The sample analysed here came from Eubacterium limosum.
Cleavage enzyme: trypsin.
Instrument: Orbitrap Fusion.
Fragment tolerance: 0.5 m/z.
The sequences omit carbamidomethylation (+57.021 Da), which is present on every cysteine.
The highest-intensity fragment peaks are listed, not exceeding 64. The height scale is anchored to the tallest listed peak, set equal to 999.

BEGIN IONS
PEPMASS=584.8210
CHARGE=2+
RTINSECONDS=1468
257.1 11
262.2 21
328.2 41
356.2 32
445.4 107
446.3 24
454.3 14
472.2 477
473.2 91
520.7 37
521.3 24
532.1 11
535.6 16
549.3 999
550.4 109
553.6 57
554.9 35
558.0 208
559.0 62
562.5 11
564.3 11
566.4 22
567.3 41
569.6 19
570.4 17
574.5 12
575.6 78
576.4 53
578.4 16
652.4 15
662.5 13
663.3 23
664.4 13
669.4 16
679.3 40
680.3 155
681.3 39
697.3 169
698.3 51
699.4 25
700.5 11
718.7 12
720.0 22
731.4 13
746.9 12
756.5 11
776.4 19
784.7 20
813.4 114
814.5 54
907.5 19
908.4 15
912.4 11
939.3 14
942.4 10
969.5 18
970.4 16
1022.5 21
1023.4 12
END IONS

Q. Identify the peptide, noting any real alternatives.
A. AGAGVNNIPIDK - confident

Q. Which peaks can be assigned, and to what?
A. 549.3 -> y(11)(2+); 472.2 -> y(4); 697.3 -> b(8); 680.3 -> b(8)-NH3; 813.4 -> y(7); 473.2 -> y(4)+i; 814.5 -> y(7)+i; 698.3 -> b(8)+i; 328.2 -> a(5); 679.3 -> b(8)-H2O; 520.7 -> y(10)(2+); 356.2 -> b(5); 262.2 -> y(2)